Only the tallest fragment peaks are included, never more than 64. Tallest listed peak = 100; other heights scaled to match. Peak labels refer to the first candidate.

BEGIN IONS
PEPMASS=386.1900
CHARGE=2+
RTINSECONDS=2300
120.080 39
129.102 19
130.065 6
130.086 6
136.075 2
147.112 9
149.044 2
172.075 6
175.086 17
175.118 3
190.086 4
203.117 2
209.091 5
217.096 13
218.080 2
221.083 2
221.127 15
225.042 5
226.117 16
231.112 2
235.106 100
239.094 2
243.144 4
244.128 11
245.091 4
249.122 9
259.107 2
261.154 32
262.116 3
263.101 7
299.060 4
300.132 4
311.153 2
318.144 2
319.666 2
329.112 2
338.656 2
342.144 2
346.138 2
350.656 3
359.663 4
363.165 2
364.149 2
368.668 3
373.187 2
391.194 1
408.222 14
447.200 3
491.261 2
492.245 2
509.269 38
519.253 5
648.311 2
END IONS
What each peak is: 120.080 = F immonium, 129.102 = y1-H2O, 130.086 = y1-NH3, 147.112 = y1, 221.127 = int FT-CO, 231.112 = int FT-H2O, 235.106 = a2, 243.144 = y2-H2O, 244.128 = y2-NH3, 245.091 = b2-H2O, 249.122 = int FT, 261.154 = y2, 262.116 = int FN, 263.101 = b2, 319.666 = y5-H2O 2+, 346.138 = b3-H2O, 363.165 = int TFN, 364.149 = b3, 391.194 = y3-NH3, 408.222 = y3, 491.261 = y4-H2O, 492.245 = y4-NH3, 509.269 = y4
Hits:
1) DFTFNK (very likely, 90%)
Modifications: none | Chemical formula: C36H50N8O11 | Calculated monoisotopic mass: 770.3599 Da | Precursor error: +7.2 ppm | Intensity explained: 72% | Backbone bonds with an ion: 4 of 5 | Residues whose order the peaks leave open: D1-F2

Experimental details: The sample under study is from Homo sapiens. The peptides result from digestion with trypsin. Fragmentation = HCD.